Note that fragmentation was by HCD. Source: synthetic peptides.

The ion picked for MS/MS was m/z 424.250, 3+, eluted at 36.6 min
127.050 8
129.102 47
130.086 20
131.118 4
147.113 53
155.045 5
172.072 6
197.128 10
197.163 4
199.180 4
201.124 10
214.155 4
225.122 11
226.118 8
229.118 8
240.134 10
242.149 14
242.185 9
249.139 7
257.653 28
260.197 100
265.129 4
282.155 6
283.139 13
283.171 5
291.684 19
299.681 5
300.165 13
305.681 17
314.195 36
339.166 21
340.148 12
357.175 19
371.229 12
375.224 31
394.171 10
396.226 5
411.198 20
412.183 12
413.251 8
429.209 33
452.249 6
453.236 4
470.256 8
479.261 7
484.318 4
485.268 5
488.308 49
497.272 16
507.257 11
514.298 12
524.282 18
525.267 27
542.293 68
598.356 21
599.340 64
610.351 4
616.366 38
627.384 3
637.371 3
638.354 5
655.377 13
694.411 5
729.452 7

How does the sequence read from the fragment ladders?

Precursor at m/z 424.250 and 3+, hence neutral mass 1269.728 Da.

y series, C-terminal residue first, counted from water plus a proton (19.018):
y1 147.113: +128.095 = K
y2 260.197: +113.084 = L/I
y3 375.224: +115.027 = D
y4 488.308: +113.084 = L/I
y5 616.366: +128.058 = Q
y6 729.452: +113.086 = L/I
From: last y ion; to: whole peptide (MH+); difference: 541.28 = unidentified residues

Here is the b series, read from the N-terminus and starting from a proton (1.007):
b2 172.072: +171.065 = a gap that may be G + N (this step gives no order)
b3 300.165: +128.093 = K
b4 429.209: +129.044 = E
b5 542.293: +113.084 = L/I
b6 655.377: +113.084 = L/I

Sequence with mass gaps: [gap 171.065]KELLQLDLK. L is written for L/I.

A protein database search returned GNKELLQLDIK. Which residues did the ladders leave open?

- GN: calculated 171.064, observed 171.065
The whole peptide comes to 1269.729 Da, against 1269.728 measured.

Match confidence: confident, 99%
Interpreted peaks: y(1) (147.113); y(2) (260.197); y(3) (375.224); y(4) (488.308); y(5) (616.366); y(6) (729.452); b(2) (172.072); b(3) (300.165); b(4) (429.209); b(5) (542.293); b(6) (655.377); y(1)-H2O (129.102); y(1)-NH3 (130.086); y(2)-H2O (242.185); y(5)-H2O (598.356); y(5)-NH3 (599.340); y(5)-H2O^2 (299.681); b(2)-NH3 (155.045); b(3)-H2O (282.155); b(3)-NH3 (283.139); b(4)-H2O (411.198); b(4)-NH3 (412.183); b(5)-H2O (524.282); b(5)-NH3 (525.267); b(6)-H2O (637.371); b(6)-NH3 (638.354); b(9)-H2O^2 (497.272); a(5) (514.298); a(6) (627.384); internal LD-CO (201.124); internal LQ-CO (214.155); internal LD (229.118); internal LQ (242.149); internal QLD (357.175); internal KEL (371.229); internal NKEL (485.268)